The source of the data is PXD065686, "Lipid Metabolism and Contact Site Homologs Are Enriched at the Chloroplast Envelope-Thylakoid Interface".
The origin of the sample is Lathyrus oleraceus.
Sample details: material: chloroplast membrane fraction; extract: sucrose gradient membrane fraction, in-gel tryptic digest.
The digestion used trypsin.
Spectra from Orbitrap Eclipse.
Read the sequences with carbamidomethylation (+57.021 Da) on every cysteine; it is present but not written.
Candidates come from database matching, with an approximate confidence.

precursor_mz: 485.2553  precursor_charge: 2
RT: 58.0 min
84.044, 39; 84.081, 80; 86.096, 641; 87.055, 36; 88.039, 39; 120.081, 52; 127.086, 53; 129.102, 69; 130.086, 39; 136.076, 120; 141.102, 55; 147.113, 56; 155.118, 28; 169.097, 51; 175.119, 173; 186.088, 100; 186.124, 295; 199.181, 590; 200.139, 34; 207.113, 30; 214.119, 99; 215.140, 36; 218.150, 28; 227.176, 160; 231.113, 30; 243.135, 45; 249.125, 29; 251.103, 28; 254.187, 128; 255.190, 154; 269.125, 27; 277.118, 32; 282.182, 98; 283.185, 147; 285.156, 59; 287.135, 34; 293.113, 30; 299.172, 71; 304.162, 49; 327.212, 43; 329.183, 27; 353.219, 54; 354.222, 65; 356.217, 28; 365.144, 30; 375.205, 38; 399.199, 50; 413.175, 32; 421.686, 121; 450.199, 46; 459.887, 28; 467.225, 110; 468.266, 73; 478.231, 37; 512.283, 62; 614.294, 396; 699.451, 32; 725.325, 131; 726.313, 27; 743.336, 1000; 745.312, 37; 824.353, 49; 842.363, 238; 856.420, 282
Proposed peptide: LLEFYER
Est. probability: 99%
PTMs: none | Backbone bonds with an ion: 6 of 6 | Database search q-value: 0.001 | Neutral mass: 968.496 Da
Peak assignments:
743.336: y5
86.096: imm. L/I
199.181: a2
614.294: y4
856.420: y6
175.119: y1
227.176: b2
725.325: y5-H2O
136.076: imm. Y
467.225: y3
120.081: imm. F
304.162: y2
450.199: y3-NH3
243.135: internal-LE
84.044: imm. E-H2O
215.140: internal-LE-CO
287.135: y2-NH3
277.118: internal-EF
293.113: internal-YE
249.125: internal-EF-CO
356.217: b3
726.313: y5-NH3